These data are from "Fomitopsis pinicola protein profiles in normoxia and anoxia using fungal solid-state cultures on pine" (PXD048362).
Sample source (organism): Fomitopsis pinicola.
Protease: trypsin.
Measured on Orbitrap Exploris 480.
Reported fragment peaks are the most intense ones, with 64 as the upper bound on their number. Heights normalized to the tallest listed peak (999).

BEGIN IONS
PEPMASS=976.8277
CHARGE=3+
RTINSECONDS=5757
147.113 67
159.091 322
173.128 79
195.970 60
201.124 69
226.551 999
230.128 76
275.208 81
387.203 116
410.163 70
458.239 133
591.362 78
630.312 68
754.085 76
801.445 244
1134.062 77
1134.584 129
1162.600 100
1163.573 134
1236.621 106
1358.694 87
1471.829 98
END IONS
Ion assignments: 147.113 = y1, 159.091 = Imm-W, 173.128 = a2, 201.124 = b2, 275.208 = y2, 387.203 = b3, 458.239 = b4, 801.445 = y7, 1134.062 = y21++, 1162.600 = y22++
Match: SIWAFGPDDSGPNILLDDTLPSQVDKK (prob. 0.90)
Theoretical neutral mass: 2927.4553 Da
Cleavages seen: 8 of 26
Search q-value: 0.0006
Protein match: Calnexin (FOMPIDRAFT_1040529, S8FQB4)
Measured neutral mass: 2927.461 Da
Stretches of unproven order: S1-I2, P7-L20, P21-D25